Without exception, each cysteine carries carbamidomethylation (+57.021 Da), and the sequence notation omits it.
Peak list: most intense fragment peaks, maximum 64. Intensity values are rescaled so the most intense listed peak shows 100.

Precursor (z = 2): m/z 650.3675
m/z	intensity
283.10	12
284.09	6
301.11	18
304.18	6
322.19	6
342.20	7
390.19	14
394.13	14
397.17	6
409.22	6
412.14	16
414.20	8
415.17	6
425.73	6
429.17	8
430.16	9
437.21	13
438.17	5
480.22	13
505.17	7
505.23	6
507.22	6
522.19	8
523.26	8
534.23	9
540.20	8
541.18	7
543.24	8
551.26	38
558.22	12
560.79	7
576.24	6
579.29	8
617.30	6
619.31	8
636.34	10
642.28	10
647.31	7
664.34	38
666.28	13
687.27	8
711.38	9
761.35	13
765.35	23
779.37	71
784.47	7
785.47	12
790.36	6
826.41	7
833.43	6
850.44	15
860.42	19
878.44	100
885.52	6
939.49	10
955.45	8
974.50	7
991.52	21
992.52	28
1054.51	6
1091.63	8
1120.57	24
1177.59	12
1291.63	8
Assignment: HAIEFLLDITK (probable, 90%)
Mods: none
Formula: C61H98N14O17
Mass error: -2.3 ppm
Intensity explained: 5%
Backbone bonds with an ion: 4 of 10
Ion assignments:
304.18,b_3-H2O
322.19,b_3
711.38,b_6
939.49,b_8
1091.63,y_9

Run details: Sample origin: Arabidopsis thaliana. Recorded for this sample: extract: IgG bead affinity purification, in-gel tryptic digest. Enzyme: trypsin. MS instrument: maXis.